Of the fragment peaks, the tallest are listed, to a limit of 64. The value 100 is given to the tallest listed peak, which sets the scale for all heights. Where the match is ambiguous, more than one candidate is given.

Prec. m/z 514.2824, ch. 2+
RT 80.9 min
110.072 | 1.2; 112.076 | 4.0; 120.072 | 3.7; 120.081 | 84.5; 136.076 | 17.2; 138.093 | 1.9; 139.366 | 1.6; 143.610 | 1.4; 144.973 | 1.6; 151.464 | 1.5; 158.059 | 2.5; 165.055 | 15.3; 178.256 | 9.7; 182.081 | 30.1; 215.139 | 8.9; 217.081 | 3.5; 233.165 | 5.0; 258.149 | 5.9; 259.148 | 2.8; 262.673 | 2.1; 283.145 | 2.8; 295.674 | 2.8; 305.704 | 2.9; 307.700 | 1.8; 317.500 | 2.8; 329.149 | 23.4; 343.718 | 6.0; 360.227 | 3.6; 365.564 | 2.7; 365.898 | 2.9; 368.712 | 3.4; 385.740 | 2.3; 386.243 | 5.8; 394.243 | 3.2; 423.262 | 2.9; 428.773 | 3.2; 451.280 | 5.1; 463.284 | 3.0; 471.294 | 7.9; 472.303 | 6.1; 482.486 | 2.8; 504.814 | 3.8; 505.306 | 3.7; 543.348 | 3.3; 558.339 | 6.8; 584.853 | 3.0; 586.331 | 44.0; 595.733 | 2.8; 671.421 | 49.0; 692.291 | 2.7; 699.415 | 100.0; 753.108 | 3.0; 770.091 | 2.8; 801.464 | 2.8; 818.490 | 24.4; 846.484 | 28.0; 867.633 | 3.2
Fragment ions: 120.081 imm. F, 136.076 imm. Y, 182.081 y1+, 258.149 b5++, 329.149 y2+, 558.339 a6+, 586.331 b6+, 671.421 a7+, 699.415 b7+, 818.490 a8+, 846.484 b8+
Sequence: RTGSLALFY
Match probability: 75%
Not ruled out: something else (prob. 25%)
Observed mass: 1026.550 Da

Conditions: The material is from Homo sapiens. Recorded for this sample: clinical group: acute myeloid leukemia; extract: HLA-bound peptides (immunoprecipitation). No enzymatic digestion preceded the measurement of these peptides. Fragmentation | HCD.